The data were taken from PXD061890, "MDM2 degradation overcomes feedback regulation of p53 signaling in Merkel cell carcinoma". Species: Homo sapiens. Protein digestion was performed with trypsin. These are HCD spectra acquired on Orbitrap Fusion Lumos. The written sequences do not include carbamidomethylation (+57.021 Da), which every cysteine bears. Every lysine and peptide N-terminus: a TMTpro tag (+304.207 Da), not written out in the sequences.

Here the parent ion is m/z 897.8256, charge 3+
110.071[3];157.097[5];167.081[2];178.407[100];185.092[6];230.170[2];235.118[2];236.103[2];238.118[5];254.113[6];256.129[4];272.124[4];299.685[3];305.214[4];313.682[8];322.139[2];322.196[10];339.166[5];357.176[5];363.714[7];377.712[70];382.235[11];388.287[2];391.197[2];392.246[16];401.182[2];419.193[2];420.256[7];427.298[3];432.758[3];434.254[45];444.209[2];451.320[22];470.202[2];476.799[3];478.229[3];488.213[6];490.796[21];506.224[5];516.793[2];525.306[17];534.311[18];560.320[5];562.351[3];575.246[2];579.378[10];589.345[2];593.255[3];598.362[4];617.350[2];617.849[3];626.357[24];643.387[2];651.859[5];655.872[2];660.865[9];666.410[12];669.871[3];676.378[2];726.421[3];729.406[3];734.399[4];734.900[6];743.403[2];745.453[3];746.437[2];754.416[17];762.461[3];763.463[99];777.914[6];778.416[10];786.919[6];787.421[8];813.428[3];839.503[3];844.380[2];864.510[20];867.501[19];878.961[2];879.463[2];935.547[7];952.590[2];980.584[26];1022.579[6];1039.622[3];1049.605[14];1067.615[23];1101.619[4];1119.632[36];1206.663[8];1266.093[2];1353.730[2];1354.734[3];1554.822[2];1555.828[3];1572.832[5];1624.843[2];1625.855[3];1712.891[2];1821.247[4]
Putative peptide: SPHQLLSPSSFSPSATPSQK
Confidence: 0.99
Next best: nothing close
Modifications: only the fixed ones | Elemental formula: C107[13C]14H193N27[15N]4O37 | Calculated monoisotopic mass: 2690.4525 Da | Bonds covered: 16 of 19 | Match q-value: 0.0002 | Residues the ladder does not order: P2-H3, P8-S10
Explained peaks:
immonium H	110.07
int SP-CO	157.10
int SP-H2O	167.08
int SP	185.09
int PH	235.12
int PSA-H2O	238.12
int SPS-H2O	254.11
int PSA	256.13
int SPS	272.12
whole tag	305.21
b3 2+	313.68
int SSF	322.14
int PSAT	357.18
b4 2+	377.71
y4 2+	382.24
b1	392.25
int PSSF	419.19
y5 2+	432.76
b5 2+	434.25
y1	451.32
b6 2+	490.80
int PSSFS	506.22
b7-H2O 2+	525.31
b7 2+	534.31
y8 2+	560.32
y2-NH3	562.35
y2	579.38
int PHQLL	589.35
a3	598.36
b9-H2O 2+	617.35
b9-H2O 2+ iso1	617.85
b3	626.36
b10-H2O 2+	660.87
y3	666.41
b10 2+	669.87
int PHQLLS	676.38
a4	726.42
b11-H2O 2+	734.40
b11-H2O 2+ iso1	734.90
b11 2+	743.40
y4-H2O	745.45
y4-NH3	746.44
b4	754.42
y4	763.46
b12-H2O 2+	777.91
b12-H2O 2+ iso1	778.42
b12 2+	786.92
b12 2+ iso1	787.42
a5	839.50
y5	864.51
b5	867.50
b14 2+	878.96
b14 2+ iso1	879.46
y6	935.55
a6	952.59
b6	980.58
y7	1022.58
a7	1039.62
b7-H2O	1049.61
b7	1067.62
y8-H2O	1101.62
y8	1119.63
y9	1206.66
y10	1353.73
y10 iso1	1354.73
b12-H2O	1554.82
b12-H2O iso1	1555.83
b12	1572.83
y13	1624.84
y13 iso1	1625.86